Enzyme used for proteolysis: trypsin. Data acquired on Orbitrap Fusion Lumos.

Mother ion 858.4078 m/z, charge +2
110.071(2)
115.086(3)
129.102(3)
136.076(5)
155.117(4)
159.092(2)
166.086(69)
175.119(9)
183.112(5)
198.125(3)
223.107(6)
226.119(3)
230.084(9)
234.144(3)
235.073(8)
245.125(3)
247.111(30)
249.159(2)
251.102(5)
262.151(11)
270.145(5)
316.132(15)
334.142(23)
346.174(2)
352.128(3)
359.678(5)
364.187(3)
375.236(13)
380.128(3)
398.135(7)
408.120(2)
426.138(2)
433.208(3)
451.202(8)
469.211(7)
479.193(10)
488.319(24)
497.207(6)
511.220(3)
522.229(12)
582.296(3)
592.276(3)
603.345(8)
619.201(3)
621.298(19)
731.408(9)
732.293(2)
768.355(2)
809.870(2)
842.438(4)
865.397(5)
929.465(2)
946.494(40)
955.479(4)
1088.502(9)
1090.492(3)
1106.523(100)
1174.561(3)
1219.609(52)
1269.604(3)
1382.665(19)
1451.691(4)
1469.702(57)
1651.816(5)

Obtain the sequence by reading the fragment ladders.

With m/z 858.4078 and charge 2+, the precursor has a neutral mass of 1714.801 Da.

From a start of water plus a proton (19.018), the y ions read from the C-terminal end:
y1 175.119: +156.101 = R
y2 262.151: +87.032 = S
y3 375.236: +113.085 = L/I
y4 488.319: +113.083 = L/I
y5 603.345: +115.026 = D
y6 731.408: +128.063 = Q
y8 946.494: +215.086 = perhaps N + T, or Q + S (order unknown)
y9 1106.523: +160.029 = C(+57.02)
y10 1219.609: +113.086 = L/I
y11 1382.665: +163.056 = Y
y12 1469.702: +87.037 = S
Subtract the last y ion from the whole peptide (MH+): 246.11 = perhaps M(+15.99) + V (order unknown)

The b series goes from the N-terminus, and its starting value is a proton (1.007):
b2 247.111: +246.104 = perhaps M(+15.99) + V (order unknown)
b3 334.142: +87.031 = S
b4 497.207: +163.065 = Y

So far the sequence reads (246.104 Da)SYLC[Carbamidomethyl](215.086 Da)QDLLSR, with masses in place of the unread parts. Each L may be isoleucine.

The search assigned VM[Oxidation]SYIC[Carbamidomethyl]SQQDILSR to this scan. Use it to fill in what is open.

Gap 246.104 -> VM[Oxidation] (246.104)
Gap 215.086 -> SQ (215.091)
The whole peptide comes to 1714.802 Da, against 1714.801 measured.

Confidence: confident
Fragment ions: 175.12 -> y1; 262.15 -> y2; 375.24 -> y3; 488.32 -> y4; 603.35 -> y5; 731.41 -> y6; 946.49 -> y8; 1106.52 -> y9; 1219.61 -> y10; 1382.67 -> y11; 1469.70 -> y12; 247.11 -> b2; 334.14 -> b3; 497.21 -> b4; 245.13 -> y2-NH3; 842.44 -> y7-NH3; 929.47 -> y8-NH3; 1451.69 -> y12-H2O; 183.11 -> b2-CH4SO; 270.15 -> b3-CH4SO; 316.13 -> b3-H2O; 433.21 -> b4-CH4SO; 479.19 -> b4-H2O; 592.28 -> b5-H2O; 469.21 -> a4; 223.11 -> internal SY-CO; 235.07 -> internal M[Oxidation]S; 251.10 -> internal SY; 346.17 -> internal SYI-H2O; 364.19 -> internal SYI; 380.13 -> internal M[Oxidation]SY-H2O; 398.14 -> internal M[Oxidation]SY; 511.22 -> internal M[Oxidation]SYI; 136.08 -> imm Y